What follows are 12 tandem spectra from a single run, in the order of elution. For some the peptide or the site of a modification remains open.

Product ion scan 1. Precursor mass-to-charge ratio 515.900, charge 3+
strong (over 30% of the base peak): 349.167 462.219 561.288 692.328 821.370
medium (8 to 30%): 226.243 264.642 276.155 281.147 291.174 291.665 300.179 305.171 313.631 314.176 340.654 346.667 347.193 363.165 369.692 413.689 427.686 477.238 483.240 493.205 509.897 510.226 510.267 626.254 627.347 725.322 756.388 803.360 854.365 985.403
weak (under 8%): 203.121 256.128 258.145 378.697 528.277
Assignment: KKS[Phospho]SDVEMVDAEK
Est. probability: 0.60
Other possibilities: KKSS[Phospho]DVEMVDAEK 0.40
Peaks accounted for for the leading candidate:
ion	m/z
y2	276.155
y3	347.193
y4	462.219
y5	561.288
y5++	281.147
y6	692.328
y6++	346.667
y7	821.370
b5	626.254
b5++	313.631
b6	725.322
b6++	363.165
b7	854.365
b7++	427.686
b8	985.403
b8++	493.205
y2-H2O	258.145
y7-H2O	803.360
b5-H3PO4	528.277
b5-H3PO4++	264.642
b6-H3PO4	627.347
b6-H3PO4++	314.176
b7-H3PO4	756.388
b7-H3PO4++	378.697
p-H3PO4+++	483.240
p-H2O+++	509.897
p-NH3+++	510.226

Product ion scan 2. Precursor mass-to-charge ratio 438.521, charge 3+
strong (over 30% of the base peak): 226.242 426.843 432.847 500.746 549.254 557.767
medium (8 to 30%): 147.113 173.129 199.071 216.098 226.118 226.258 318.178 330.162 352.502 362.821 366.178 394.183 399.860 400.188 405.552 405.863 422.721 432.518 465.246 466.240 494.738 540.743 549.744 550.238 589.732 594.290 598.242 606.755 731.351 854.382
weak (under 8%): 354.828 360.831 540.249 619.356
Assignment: TNS[Phospho]SLHEFGNK
Est. probability: 0.75
Other possibilities: TNSS[Phospho]LHEFGNK 0.25
Peaks accounted for for the leading candidate:
ion	m/z
y1	147.113
y3	318.178
y4	465.246
y5	594.290
y6	731.351
y6++	366.178
y7++	422.721
y8++	466.240
y10++	606.755
b2	216.098
y9-H3PO4++	500.746
y10-H3PO4++	557.767
y10-NH3++	598.242
b2-NH3	199.071
p-H3PO4+++	405.863
p-H2O+++	432.518
p-NH3+++	432.847

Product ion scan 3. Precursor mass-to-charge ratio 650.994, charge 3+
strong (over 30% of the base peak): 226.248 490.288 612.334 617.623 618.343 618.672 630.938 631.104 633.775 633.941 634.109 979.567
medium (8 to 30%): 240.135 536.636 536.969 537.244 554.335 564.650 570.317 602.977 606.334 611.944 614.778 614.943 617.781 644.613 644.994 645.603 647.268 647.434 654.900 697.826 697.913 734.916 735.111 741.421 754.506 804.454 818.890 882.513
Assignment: SGTGS[Phospho]SSSLKPPGQTRPVK
Est. probability: 0.60
Other possibilities: S[Phospho]GTGSSSSLKPPGQTRPVK 0.20; SGT[Phospho]GSSSSLKPPGQTRPVK 0.05
Peaks accounted for for the leading candidate:
ion	m/z
y8	882.513
y9	979.567
y9++	490.288
y10++	554.335
y13++	697.913
y14++	741.421
y17+++	602.977
y16-H3PO4++	804.454
p-H2O+++	644.994

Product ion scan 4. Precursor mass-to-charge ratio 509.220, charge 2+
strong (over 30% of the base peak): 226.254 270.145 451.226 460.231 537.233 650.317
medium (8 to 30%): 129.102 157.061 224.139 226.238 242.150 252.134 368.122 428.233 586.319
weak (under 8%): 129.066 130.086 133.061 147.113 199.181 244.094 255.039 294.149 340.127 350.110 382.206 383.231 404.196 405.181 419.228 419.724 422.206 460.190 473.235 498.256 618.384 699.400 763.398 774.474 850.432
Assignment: S[Phospho]SLLDQM[Oxidation]K
Est. probability: 0.95
Other possibilities: SS[Phospho]LLDQM[Oxidation]K 0.05
Residues the ladder does not order: none
Peaks accounted for for the leading candidate:
ion	m/z
y1	147.113
y2	294.149
y3	422.206
y4	537.233
y5	650.317
y6	763.398
y6++	382.206
y7	850.432
b2	255.039
b3	368.122
y1-H2O	129.102
y1-NH3	130.086
y3-H2O	404.196
y3-NH3	405.181
y4-CH4SO	473.235
y5-CH4SO	586.319
y6-CH4SO	699.400
b2-H3PO4	157.061
b3-H3PO4	270.145
b3-H2O	350.110
b4-H3PO4	383.231
b5-H3PO4	498.256
a3	340.127
p-H3PO4++	460.231
internal DQ	244.094

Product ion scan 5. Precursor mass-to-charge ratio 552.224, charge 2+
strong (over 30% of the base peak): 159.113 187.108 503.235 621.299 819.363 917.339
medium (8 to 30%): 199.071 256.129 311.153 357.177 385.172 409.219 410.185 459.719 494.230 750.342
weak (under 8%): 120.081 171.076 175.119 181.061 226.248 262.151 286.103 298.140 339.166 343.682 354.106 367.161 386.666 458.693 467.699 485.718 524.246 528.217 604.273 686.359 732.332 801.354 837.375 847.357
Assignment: SVS[Phospho]EPDFSR
Est. probability: 0.99
Residues the ladder does not order: S1-V2
Peaks accounted for:
ion	m/z
y1	175.119
y2	262.151
y3	409.219
y4	524.246
y5	621.299
y5++	311.153
y6	750.342
y7	917.339
b2	187.108
b3	354.106
y5-NH3	604.273
y6-H2O	732.332
y6-NH3++	367.161
y7-H3PO4	819.363
y7-H3PO4++	410.185
y8-H3PO4++	459.719
b3-H3PO4	256.129
b4-H3PO4	385.172
a2	159.113
p-H3PO4++	503.235
imm F	120.081

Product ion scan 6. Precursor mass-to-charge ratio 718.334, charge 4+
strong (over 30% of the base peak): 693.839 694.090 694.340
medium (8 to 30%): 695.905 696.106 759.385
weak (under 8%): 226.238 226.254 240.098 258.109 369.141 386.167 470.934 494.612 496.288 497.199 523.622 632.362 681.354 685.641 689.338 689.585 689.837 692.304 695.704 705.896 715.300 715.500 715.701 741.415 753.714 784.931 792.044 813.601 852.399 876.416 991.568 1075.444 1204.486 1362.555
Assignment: [Gln->pyro-Glu]-QQEQPHTDQESAFGSKPS[Phospho]PARPVSAK
Est. probability: 0.60
Other possibilities: [Gln->pyro-Glu]-QQEQPHTDQESAFGSKPSPARPVS[Phospho]AK 0.30
Peaks accounted for for the leading candidate:
ion	m/z
y13++	681.354
y22+++	792.044
b2	240.098
b3	369.141
b4	497.199
b9	1075.444
b10	1204.486
b12	1362.555
y10-H3PO4	991.568
y10-H3PO4++	496.288
y13-H3PO4++	632.362
y14-H3PO4++	705.896
y15-H3PO4++	741.415
y16-H3PO4++	784.931
p-H3PO4++++	693.839
internal QEQ	386.167
p-H3PO4++++ isotope	694.090
p-H3PO4++++ 2nd isotope	694.340

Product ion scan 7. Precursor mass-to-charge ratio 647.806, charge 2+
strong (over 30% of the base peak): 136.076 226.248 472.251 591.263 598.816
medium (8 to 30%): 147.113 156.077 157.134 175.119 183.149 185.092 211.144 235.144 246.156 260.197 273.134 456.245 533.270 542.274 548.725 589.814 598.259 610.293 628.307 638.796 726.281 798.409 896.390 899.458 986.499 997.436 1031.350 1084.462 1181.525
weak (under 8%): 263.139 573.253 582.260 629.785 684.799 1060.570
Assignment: IPSTGLSS[Phospho]PEAR
Est. probability: 0.70
Other possibilities: IPSTGLS[Phospho]SPEAR 0.25
Peaks accounted for for the leading candidate:
ion	m/z
y1	175.119
y2	246.156
y4	472.251
y6	726.281
y8	896.390
y9	997.436
y10	1084.462
y11	1181.525
y11++	591.263
b2	211.144
b5	456.245
y6-H3PO4	628.307
y8-H3PO4	798.409
y9-H3PO4	899.458
y10-H3PO4	986.499
y11-H3PO4++	542.274
y11-H2O++	582.260
a2	183.149
p-H3PO4++	598.816
p-H2O++	638.796
internal PS	185.092

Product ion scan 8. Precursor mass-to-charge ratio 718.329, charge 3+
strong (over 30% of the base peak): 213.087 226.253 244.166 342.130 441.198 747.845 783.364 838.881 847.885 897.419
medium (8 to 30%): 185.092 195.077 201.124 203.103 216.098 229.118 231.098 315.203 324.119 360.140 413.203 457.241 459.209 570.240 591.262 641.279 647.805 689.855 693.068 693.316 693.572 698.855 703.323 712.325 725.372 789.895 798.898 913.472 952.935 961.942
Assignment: ETEVEAAEIS[Phospho]TPERTDAPK
Est. probability: 0.60
Other possibilities: ETEVEAAEIST[Phospho]PERTDAPK 0.35
Peaks accounted for for the leading candidate:
ion	m/z
y2	244.166
y3	315.203
y8	913.472
y8++	457.241
y10++	591.262
y11++	647.805
y12++	712.325
y13++	747.845
y14++	783.364
y15++	847.885
y16++	897.419
y17++	961.942
b2	231.098
b3	360.140
b4	459.209
y4-NH3	413.203
y12-H2O++	703.323
y13-H3PO4++	698.855
y15-H3PO4++	798.898
y15-H2O++	838.881
y17-H2O++	952.935
b2-H2O	213.087
b3-H2O	342.130
b4-H2O	441.198
b5-H2O	570.240
b6-H2O	641.279
a2	203.103
internal EV-CO	201.124
internal EV	229.118

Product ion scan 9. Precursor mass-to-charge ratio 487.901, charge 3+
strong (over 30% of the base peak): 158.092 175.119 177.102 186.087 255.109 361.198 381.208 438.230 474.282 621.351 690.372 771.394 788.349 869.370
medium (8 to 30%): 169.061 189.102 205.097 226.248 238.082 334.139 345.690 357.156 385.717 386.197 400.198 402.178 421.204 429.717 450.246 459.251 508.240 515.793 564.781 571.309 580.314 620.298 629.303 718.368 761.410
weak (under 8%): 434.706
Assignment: GFELFSSS[Phospho]PVRR
Est. probability: 0.50
Other possibilities: GFELFS[Phospho]SSPVRR 0.20; GFELFSS[Phospho]SPVRR 0.15
Peaks accounted for for the leading candidate:
ion	m/z
y1	175.119
y7++	434.706
y8++	508.240
y9++	564.781
y10++	629.303
b2	205.097
b3	334.139
y1-NH3	158.092
y7-H3PO4++	385.717
y8-H3PO4++	459.251
y9-H3PO4++	515.793
y10-H3PO4++	580.314
y10-H2O++	620.298
a2	177.102

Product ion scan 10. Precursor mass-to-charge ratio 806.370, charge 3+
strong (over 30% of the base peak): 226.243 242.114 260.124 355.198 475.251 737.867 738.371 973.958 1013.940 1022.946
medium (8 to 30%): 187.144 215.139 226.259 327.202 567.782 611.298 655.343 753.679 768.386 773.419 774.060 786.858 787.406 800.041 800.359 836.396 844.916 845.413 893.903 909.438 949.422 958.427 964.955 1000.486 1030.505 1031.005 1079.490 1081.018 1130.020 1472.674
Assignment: SATIEEDVAS[Phospho]ISGRPFSDPGSSK
Est. probability: 0.85
Residues the ladder does not order: S1-A2, A9-I11, G13-D18, P19-K23
Peaks accounted for:
ion	m/z
y5	475.251
y11++	567.782
y12++	611.298
y15++	786.858
y16++	836.396
y17++	893.903
y18++	958.427
y19++	1022.946
y20++	1079.490
y21++	1130.020
y21+++	753.679
b3	260.124
y15-H3PO4++	737.867
y16-H3PO4++	787.406
y17-H3PO4++	844.916
y18-H3PO4++	909.438
y18-H2O++	949.422
y19-H3PO4++	973.958
y19-H2O++	1013.940
y20-H3PO4++	1030.505
y21-H3PO4++	1081.018
b3-H2O	242.114
b4-H2O	355.198
p-H2O+++	800.359
internal TI-CO	187.144
internal TI	215.139
y15-H3PO4++ isotope	738.371
y17-H3PO4++ isotope	845.413
y20-H3PO4++ isotope	1031.005

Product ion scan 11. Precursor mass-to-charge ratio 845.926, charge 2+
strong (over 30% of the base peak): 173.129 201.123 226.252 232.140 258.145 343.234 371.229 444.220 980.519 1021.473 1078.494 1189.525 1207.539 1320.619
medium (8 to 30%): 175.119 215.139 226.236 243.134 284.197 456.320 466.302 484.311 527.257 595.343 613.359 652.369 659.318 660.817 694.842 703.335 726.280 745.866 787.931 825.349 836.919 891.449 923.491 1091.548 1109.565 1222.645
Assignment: TVGILEGPVVTT[Phospho]PDGR
Est. probability: 0.98
Residues the ladder does not order: T1-V2, P8-V9, T11-T12, P13-D14
Peaks accounted for:
ion	m/z
y1	175.119
y2	232.140
y4	444.220
y6	726.280
y7	825.349
y9	1021.473
y10	1078.494
y11	1207.539
y12	1320.619
y12++	660.817
y14++	745.866
b2	201.123
b3	258.145
b4	371.229
b5	484.311
b6	613.359
y5-H3PO4	527.257
y9-H3PO4	923.491
y10-H3PO4	980.519
y11-H3PO4	1109.565
y11-H2O	1189.525
y12-H3PO4	1222.645
b5-H2O	466.302
b6-H2O	595.343
b7-H2O	652.369
a2	173.129
a4	343.234
a5	456.320
p-H2O++	836.919
internal LE-CO	215.139
internal LE	243.134
internal GIL	284.197

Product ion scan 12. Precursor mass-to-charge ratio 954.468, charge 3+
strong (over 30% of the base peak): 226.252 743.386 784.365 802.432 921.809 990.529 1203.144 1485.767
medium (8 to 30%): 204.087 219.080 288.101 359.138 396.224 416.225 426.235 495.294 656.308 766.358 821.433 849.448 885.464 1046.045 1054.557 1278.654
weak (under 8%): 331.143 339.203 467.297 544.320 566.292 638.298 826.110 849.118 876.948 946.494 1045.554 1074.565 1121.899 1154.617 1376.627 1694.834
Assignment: SMS[Phospho]APSLQPLQGVPSGGLQSSEVKPSGR
Est. probability: 0.70
Other possibilities: S[Phospho]MSAPSLQPLQGVPSGGLQSSEVKPSGR 0.15
Peaks accounted for for the leading candidate:
ion	m/z
y4	416.225
y5	544.320
y9	946.494
y15	1485.767
y15++	743.386
y17++	821.433
y18++	885.464
y20++	990.529
y21++	1054.557
y23++	1154.617
y24++	1203.144
y25+++	826.110
b2	219.080
b13	1376.627
y18-NH3++	876.948
y21-H2O++	1045.554
y21-NH3++	1046.045
b3-H3PO4	288.101
b4-H3PO4	359.138
b7-H3PO4	656.308
b8-H3PO4	784.365
b13-H3PO4	1278.654
p-H3PO4+++	921.809
internal LQP	339.203
internal PLQG	396.224
internal PSLQ	426.235
internal PLQGV	495.294

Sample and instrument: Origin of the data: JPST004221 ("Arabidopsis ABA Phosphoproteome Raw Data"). Material from Arabidopsis thaliana was analysed. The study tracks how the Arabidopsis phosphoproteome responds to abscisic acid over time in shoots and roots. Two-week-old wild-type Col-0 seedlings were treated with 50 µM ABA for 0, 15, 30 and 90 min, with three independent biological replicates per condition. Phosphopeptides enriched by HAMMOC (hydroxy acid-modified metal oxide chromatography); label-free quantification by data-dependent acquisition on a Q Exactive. The sample: strain: Col-0; genotype: wild type; material: root; treatment: abscisic acid (ABA); dose: 50 µM; time: 0 min; extract: phosphopeptide enrichment (HAMMOC). The protease here was trypsin. Acquired on Q Exactive with HCD.